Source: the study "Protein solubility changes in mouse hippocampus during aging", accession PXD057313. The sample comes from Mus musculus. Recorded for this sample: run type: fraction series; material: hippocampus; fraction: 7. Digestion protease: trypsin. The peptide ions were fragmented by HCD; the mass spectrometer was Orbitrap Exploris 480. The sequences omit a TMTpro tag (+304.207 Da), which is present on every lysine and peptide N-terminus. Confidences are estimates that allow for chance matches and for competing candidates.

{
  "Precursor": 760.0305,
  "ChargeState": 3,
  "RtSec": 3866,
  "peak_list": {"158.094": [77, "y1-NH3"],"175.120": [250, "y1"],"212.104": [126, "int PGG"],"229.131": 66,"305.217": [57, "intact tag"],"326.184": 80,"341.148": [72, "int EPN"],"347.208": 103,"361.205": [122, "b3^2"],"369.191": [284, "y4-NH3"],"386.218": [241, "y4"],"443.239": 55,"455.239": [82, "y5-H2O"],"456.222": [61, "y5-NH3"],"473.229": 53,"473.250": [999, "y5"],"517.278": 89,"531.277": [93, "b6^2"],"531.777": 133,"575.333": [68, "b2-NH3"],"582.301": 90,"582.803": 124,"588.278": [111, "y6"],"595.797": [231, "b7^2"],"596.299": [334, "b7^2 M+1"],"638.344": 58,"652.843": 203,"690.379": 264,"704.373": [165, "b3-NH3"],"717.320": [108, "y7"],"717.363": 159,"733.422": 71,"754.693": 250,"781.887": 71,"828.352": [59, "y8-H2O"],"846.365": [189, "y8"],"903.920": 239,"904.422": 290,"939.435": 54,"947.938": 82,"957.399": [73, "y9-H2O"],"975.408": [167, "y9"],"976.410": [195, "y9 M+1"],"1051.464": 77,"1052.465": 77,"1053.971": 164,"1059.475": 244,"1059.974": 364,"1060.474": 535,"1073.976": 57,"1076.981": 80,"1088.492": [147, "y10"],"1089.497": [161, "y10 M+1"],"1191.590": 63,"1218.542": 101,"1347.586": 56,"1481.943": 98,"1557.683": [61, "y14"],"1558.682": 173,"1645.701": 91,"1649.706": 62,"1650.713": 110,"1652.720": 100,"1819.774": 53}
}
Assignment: RMEPNEELEEEDSPGGR (prob. 99%)
Mods: only the fixed ones
Calculated monoisotopic mass: 2277.0504 Da
Share of listed intensity explained: 47%
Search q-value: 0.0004
Source protein: UPF0696 protein C11orf68 homolog (Bles03, Q8VD62)
Location: 47-63
Neutral mass: 2277.070 Da
Order not shown by the fragments: R1-E3, P4-E6, P14-G16